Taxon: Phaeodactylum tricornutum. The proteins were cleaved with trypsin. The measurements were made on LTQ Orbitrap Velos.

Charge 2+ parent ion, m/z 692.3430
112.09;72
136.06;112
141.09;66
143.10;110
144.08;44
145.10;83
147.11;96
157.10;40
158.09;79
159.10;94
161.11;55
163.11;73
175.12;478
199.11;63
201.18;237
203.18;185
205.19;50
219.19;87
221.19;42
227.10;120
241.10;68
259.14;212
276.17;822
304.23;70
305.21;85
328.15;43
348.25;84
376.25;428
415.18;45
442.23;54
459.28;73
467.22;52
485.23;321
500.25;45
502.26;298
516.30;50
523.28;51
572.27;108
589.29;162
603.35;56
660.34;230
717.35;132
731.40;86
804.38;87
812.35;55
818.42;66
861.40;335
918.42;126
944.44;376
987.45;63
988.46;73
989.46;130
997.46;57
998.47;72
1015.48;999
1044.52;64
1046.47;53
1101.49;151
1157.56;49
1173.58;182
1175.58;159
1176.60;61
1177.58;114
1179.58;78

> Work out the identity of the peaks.
immonium R-NH3 at 112.09; y1-NH3 at 158.09; y1 at 175.12; y2-NH3 at 259.14; y2 at 276.17; int(PET) at 328.15; a1 at 348.25; b1 at 376.25; int(SPET) at 415.18; y4-NH3 at 485.23; y4 at 502.26; b2 at 523.28; y5-NH3 at 572.27; y5 at 589.29; p-CH4SO++ at 660.34; y6 at 717.35; b5-CH4SO at 731.40; y7 at 804.38; y8 at 861.40; y9-CH4SO at 944.44; b8-CH4SO at 1044.52

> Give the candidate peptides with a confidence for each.
1) [+304.2054]-AM[+15.9949]GSQSPETR: 0.99

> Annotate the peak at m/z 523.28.
The ion b2 gives the peak at m/z 523.28; it corresponds to the first 2 residues (AM), charge 1+.

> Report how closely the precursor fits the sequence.
Compared with the calculated m/z (692.3456), the error amounts to -3.8 ppm.